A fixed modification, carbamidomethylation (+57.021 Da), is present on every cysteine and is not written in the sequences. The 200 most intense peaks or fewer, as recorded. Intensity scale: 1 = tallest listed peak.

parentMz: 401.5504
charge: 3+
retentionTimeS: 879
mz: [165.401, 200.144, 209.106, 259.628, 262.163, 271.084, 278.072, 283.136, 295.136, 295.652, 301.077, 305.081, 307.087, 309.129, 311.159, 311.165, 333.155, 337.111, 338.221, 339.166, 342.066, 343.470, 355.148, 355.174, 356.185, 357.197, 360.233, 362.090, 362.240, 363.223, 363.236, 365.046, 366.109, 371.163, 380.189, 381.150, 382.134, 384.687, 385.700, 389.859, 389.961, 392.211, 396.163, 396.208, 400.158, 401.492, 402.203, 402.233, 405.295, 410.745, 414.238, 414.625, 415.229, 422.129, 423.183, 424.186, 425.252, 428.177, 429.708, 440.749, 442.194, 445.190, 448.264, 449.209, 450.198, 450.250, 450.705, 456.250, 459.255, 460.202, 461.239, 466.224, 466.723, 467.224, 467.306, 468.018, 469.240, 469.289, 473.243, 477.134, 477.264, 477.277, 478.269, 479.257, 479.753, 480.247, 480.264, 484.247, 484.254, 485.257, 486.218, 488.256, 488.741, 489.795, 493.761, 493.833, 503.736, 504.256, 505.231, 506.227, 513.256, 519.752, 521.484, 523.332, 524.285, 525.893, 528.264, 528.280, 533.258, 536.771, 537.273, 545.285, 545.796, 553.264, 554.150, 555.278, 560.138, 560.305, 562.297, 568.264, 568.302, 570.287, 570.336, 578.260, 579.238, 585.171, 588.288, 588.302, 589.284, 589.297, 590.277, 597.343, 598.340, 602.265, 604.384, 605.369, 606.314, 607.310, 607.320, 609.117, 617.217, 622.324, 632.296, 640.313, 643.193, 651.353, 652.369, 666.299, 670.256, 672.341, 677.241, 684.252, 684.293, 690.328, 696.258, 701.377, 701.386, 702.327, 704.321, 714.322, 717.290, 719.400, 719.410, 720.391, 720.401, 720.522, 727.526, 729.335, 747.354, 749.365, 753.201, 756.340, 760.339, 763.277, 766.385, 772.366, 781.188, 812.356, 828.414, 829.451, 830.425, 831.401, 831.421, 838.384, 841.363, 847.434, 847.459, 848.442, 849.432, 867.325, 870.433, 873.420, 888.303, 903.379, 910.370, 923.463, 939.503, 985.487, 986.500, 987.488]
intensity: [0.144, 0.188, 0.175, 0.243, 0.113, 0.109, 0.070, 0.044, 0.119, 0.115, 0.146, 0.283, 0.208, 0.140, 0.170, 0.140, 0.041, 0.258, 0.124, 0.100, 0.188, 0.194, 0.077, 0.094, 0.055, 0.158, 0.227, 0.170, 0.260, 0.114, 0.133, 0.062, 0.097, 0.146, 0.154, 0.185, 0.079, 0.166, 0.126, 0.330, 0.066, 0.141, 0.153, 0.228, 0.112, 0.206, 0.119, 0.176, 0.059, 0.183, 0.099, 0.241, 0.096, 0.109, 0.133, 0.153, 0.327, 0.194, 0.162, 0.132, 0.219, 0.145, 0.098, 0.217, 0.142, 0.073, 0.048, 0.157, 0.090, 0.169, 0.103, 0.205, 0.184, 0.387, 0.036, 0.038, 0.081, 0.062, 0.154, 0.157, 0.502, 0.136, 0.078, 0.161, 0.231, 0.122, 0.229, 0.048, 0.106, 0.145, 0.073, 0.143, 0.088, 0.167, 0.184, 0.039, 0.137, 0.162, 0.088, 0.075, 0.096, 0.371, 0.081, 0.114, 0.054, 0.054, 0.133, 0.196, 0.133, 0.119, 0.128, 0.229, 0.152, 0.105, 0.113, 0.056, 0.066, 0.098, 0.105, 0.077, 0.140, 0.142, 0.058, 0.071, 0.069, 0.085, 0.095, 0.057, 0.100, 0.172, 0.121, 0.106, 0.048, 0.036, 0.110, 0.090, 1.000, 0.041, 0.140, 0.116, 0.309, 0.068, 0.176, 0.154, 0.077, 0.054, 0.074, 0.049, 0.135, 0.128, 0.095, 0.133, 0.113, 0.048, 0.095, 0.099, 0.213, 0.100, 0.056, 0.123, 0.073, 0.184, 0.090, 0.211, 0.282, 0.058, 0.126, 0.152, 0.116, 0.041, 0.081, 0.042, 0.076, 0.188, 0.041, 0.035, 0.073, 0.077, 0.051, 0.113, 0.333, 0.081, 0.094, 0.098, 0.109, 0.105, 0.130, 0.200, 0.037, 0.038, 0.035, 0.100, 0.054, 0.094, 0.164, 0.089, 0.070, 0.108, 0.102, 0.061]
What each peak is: 362.240 = y3 +SKK, 606.314 = y5 +ED, 719.400 = y6 +L, 847.459 = y7 +Q, 545.285 = y9²⁺ +NQ, 484.254 = b4, 597.343 = b5 +L, 459.255 = y4-H2O, 588.302 = y5-H2O, 589.284 = y5-NH3, 701.386 = y6-H2O, 829.451 = y7-H2O, 830.425 = y7-NH3, 415.229 = y7-H2O²⁺, 479.257 = y8-H2O²⁺, 479.753 = y8-NH3²⁺, 536.771 = y9-NH3²⁺, 339.166 = b3-NH3, 467.224 = b4-NH3, 200.144 = a2, 537.273 = y9-NH3²⁺ isotope, 607.320 = y5 isotope
Putative peptide: LNQQLEDSKK
P(correct): 99%
Mods: none; Monoisotopic mass: 1201.6303 Da; Precursor error: -0.7 ppm; Cleavages seen: 5 of 9; Taxon: Candidatus Lokiarchaeum; Neutral mass: 1201.629 Da; Order taken from the database: N2-Q3, E6-D7, S8-K10

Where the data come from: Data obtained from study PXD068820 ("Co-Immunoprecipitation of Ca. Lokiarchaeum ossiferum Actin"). Species of origin: Candidatus Lokiarchaeum ossiferum. The study asks which proteins interact with the archaeal actin homologue (Lokiactin) in the Asgard archaeon Candidatus Lokiarchaeum ossiferum, as part of work on actin-dependent protrusion dynamics and crawling motility. Formaldehyde-crosslinked enrichment cultures were lysed, and Lokiactin complexes were immunoprecipitated with an anti-Lokiactin antibody, with IgG beads as the negative control, in replicate pull-downs. The sample: material: formaldehyde-crosslinked cell lysate; treatment: anti-Lokiactin antibody pull-down; extract: immunoprecipitation, on-bead digest. Enzymatic digestion was performed using trypsin. Data were collected on timsTOF HT.